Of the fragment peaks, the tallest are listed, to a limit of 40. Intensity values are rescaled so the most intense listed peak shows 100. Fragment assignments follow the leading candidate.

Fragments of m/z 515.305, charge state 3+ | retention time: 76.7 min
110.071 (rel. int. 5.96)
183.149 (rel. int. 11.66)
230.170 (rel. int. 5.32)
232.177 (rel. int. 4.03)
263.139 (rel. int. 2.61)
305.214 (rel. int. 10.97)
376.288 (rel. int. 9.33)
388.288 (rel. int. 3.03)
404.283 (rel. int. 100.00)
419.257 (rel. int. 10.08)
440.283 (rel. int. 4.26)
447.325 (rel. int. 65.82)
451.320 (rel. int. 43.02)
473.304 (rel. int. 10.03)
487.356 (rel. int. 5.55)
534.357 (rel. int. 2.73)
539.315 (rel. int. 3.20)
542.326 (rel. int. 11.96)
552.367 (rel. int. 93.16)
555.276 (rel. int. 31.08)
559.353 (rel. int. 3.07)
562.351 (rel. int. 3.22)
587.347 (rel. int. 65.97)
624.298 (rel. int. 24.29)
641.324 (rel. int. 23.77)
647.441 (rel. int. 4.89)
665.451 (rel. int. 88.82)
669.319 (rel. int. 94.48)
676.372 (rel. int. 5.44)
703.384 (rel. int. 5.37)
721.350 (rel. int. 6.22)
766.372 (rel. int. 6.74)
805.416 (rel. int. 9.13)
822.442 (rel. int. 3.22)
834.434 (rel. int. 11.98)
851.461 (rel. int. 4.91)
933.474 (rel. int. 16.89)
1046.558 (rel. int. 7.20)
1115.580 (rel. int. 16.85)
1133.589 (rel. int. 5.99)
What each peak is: b1 at 404.283 | b3 at 669.319 | y2 at 552.367 | y3 at 665.451 | y1 at 451.320 | b2 at 555.276 | a3 at 641.324 | whole tag at 305.214 | a1 at 376.288 | b4 at 766.372 | y3-H2O at 647.441 | y2-H2O at 534.357
Proposed peptides:
1. (tmtpro)-VC(triox)NPIITK(tmtpro) - 90%
Modifications: a TMTpro tag on the N-terminus, trioxidation on C2 and a TMTpro tag on K8 | Intensity explained: 60% | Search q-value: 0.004 | Measured neutral mass: 1542.893 Da

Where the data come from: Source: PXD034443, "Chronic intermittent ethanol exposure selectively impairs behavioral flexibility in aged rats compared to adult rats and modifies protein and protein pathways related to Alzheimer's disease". The sample was taken from Rattus norvegicus. The sample: material: hippocampus; time: aged (70 weeks old at start); tmt mix: ethanol gavage and water gavage rats; fraction: 8. Digestion was done with trypsin. Spectra from Q Exactive HF.